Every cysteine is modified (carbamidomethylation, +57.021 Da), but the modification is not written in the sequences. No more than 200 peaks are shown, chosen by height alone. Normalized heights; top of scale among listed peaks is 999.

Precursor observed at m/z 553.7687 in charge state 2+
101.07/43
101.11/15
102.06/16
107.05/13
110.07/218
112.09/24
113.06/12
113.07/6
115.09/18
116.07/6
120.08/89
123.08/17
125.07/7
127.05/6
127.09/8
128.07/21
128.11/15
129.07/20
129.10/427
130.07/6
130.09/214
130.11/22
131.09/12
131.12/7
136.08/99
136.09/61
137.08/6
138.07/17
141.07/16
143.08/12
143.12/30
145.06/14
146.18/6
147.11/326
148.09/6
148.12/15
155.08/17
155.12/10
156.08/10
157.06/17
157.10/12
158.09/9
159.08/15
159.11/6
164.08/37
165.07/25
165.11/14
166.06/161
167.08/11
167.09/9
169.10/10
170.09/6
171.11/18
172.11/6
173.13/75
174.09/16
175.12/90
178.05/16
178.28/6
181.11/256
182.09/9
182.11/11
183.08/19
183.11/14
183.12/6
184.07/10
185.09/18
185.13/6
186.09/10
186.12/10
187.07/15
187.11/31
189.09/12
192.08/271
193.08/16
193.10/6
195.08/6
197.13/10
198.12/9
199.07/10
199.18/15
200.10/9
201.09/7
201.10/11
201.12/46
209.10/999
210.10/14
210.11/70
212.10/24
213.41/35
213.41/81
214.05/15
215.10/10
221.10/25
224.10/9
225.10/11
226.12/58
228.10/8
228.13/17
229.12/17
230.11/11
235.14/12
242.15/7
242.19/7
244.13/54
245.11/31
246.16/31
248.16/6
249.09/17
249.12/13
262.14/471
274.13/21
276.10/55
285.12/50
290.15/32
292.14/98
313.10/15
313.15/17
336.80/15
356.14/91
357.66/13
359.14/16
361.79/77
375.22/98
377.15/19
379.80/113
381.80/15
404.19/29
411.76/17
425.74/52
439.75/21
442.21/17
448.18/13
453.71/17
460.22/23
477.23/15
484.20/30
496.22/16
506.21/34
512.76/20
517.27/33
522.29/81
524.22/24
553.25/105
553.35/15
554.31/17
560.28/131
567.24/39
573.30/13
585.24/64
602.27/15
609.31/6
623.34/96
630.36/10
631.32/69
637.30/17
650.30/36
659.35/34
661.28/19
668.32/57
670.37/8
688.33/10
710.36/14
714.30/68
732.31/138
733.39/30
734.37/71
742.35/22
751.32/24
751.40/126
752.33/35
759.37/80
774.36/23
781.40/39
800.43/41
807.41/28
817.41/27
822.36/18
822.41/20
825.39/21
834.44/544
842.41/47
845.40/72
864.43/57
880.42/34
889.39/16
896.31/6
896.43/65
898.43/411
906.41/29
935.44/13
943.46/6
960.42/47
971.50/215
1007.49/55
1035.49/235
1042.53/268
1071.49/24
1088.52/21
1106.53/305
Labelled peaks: 147.11 -> y(1)+ +K; 262.14 -> y(2)+ +D; 375.22 -> y(3)+ +I; 522.29 -> y(4)+ +F; 623.34 -> y(5)+ +T; 751.40 -> y(6)+ +Q; 898.43 -> y(7)+ +M(+15.99); 1035.49 -> y(8)+ +H; 209.10 -> b(2)+ +AH; 356.14 -> b(3)+ +M(+15.99); 484.20 -> b(4)+ +Q; 585.24 -> b(5)+ +T; 732.31 -> b(6)+ +F; 845.40 -> b(7)+ +I; 960.42 -> b(8)+ +D; 129.10 -> y(1)-H2O+; 130.09 -> y(1)-NH3+; 244.13 -> y(2)-H2O+; 245.11 -> y(2)-NH3+; 733.39 -> y(6)-H2O+; 734.37 -> y(6)-NH3+; 834.44 -> y(7)-CH4SO+; 880.42 -> y(7)-H2O+; 971.50 -> y(8)-CH4SO+; 292.14 -> b(3)-CH4SO+; 567.24 -> b(5)-H2O+; 668.32 -> b(6)-CH4SO+; 714.30 -> b(6)-H2O+; 357.66 -> b(6)-H2O++; 781.40 -> b(7)-CH4SO+; 896.43 -> b(8)-CH4SO+; 181.11 -> a(2)+; 817.41 -> a(7)+; 1106.53 -> precursor+; 201.12 -> ID-CO internal; 212.10 -> QT-H2O internal; 229.12 -> ID internal; 230.11 -> QT internal; 249.12 -> TF internal; 276.10 -> M(+15.99)Q internal; 359.14 -> M(+15.99)QT-H2O internal; 377.15 -> M(+15.99)QT internal; 477.23 -> TFID internal; 524.22 -> M(+15.99)QTF internal; 101.07 -> Imm-Q; 101.11 -> Imm-K; 110.07 -> Imm-H; 120.08 -> Imm-F; 130.11 -> y(1)-H2O+ 13C; 131.09 -> y(1)-NH3+ 13C; 148.12 -> y(1)+ 13C; 182.11 -> a(2)+ 13C; 210.11 -> b(2)+ 13C
Potential peptides: {"AHM(+15.99)QTFIDK": "99%"}
PTMs: oxidation on M3; Formula: C48H75N13O15S; Share of listed intensity explained: 62%; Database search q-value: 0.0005; Residues whose order the peaks leave open: none

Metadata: The sample was sourced from Nicotiana benthamiana. Experimental condition: material: leaf; extract: streptavidin-enriched biotinylated proteins; treatment: biotin labelling; method: Q Exactive HF, top7; pooled peak list. Digested with trypsin. Fragment m/z values are singly charged equivalents where a charge could be assigned, and as recorded otherwise.